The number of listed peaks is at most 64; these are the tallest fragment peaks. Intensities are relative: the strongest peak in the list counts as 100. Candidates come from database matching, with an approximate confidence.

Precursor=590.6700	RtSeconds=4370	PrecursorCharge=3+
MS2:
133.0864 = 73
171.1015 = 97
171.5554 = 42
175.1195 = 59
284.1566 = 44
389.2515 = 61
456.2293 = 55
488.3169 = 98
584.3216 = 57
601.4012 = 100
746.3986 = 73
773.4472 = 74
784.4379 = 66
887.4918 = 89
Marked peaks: 175.1195: y1 +R, 389.2515: y3 +TI, 488.3169: y4 +V, 601.4012: y5 +L, 773.4472: y7 +GD, 887.4918: y8 +N, 584.3216: b5, 784.4379: b7 +IS, 456.2293: PNMI internal
Plausible peptides:
#1 KPNMIISVNGDLVTIR (prob. 99%)
Monoisotopic mass: 1768.9869 Da; Intensity explained: 67%; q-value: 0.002; From protein: Fatty acid-binding protein, adipocyte (Fabp4, P04117); Location: 38-53; Taxon: Mus musculus; Neutral mass: 1768.988 Da

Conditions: The sample under study is from Mus musculus. Proteins were proteolysed with trypsin. Instrument of acquisition: Q Exactive HF.